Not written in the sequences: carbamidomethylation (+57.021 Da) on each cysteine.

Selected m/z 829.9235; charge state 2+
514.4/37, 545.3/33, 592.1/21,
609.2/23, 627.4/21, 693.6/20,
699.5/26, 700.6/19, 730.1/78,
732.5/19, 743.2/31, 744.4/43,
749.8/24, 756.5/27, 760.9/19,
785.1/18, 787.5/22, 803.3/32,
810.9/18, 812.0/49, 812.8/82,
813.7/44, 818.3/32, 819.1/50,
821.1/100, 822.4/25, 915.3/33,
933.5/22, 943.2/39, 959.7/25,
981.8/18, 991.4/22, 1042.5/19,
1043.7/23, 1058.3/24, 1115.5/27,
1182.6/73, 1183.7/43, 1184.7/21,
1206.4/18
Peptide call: IFTDPGLQELSPEGR (0.90)
Modifications: none | Calculated mass: 1657.8312 Da | Error: +0.8 ppm | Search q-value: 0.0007 | Species: Ceratopteris richardii | Precursor neutral mass: 1657.832 Da | Residues the ladder does not order: I1-D4, P5-L7, E9-L10, S11-R15
Matched peaks:
  821.1 precursor-H2O²⁺
  1182.6 y11
  744.4 b7
  1183.7 y11 13C
  545.3 y5
  915.3 y8
  787.5 y7
  592.1 y11²⁺

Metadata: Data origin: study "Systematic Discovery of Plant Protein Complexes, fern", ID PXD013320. Species sampled: Ceratopteris richardii. The sample: run type: fraction series; material: frond extract; extract: native extract, size exclusion chromatography. Proteins were subjected to digestion with trypsin. Source instrument: Orbitrap Fusion. Fragments were measured at unit resolution, so match them within 0.5 m/z.